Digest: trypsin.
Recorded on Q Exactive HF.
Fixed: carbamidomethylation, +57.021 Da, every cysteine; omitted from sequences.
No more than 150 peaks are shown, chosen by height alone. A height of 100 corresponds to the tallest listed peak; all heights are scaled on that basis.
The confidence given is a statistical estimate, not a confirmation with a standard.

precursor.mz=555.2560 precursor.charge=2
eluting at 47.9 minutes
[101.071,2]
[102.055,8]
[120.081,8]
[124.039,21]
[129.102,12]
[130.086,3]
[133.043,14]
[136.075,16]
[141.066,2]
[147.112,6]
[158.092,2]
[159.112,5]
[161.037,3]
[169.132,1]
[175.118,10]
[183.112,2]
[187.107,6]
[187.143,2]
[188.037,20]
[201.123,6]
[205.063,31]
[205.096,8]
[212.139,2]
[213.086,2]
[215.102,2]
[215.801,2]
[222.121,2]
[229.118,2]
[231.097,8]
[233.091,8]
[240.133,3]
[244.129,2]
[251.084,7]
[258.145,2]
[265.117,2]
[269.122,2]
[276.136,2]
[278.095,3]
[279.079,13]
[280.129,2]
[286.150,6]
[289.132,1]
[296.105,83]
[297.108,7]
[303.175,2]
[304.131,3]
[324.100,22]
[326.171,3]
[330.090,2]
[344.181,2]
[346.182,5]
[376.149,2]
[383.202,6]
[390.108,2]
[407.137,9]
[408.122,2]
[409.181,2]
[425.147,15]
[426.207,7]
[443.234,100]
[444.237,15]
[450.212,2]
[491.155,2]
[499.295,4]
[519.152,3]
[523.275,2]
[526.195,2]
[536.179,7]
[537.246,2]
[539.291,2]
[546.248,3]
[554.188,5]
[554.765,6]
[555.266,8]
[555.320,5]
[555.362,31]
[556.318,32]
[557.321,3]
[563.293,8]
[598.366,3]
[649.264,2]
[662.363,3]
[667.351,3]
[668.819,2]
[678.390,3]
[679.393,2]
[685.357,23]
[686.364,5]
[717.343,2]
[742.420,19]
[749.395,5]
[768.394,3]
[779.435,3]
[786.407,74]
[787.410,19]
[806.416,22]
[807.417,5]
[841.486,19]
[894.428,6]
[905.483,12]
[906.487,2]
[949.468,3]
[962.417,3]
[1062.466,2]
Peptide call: CYTEIPGGGR - near certain
Calculated monoisotopic mass: 1108.4971 Da; Error: +0.3 ppm; Share of listed intensity explained: 52%; Bond coverage: 6 of 9; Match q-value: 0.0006; Stretches of unproven order: E4-I5
Fragment matches: 102.055 imm. E, 133.043 a(1), 136.075 imm. Y, 158.092 y(1)-NH3, 175.118 y(1), 213.086 internal TE-H2O, 222.121 y(5)++, 231.097 internal TE, 265.117 internal YT, 269.122 internal PGGG, 296.105 a(2), 297.108 a(2) isotope, 324.100 b(2), 326.171 internal TEI-H2O, 344.181 internal TEI, 346.182 y(4), 407.137 b(3)-H2O, 425.147 b(3), 426.207 y(5)-NH3, 443.234 y(5), 444.237 y(5) isotope, 536.179 b(4)-H2O, 539.291 y(6)-NH3, 546.248 parent-H2O++, 649.264 b(5)-H2O, 667.351 y(7)-H2O, 685.357 y(7), 686.364 y(7) isotope, 768.394 y(8)-H2O, 786.407 y(8), 787.410 y(8) isotope, 949.468 y(9)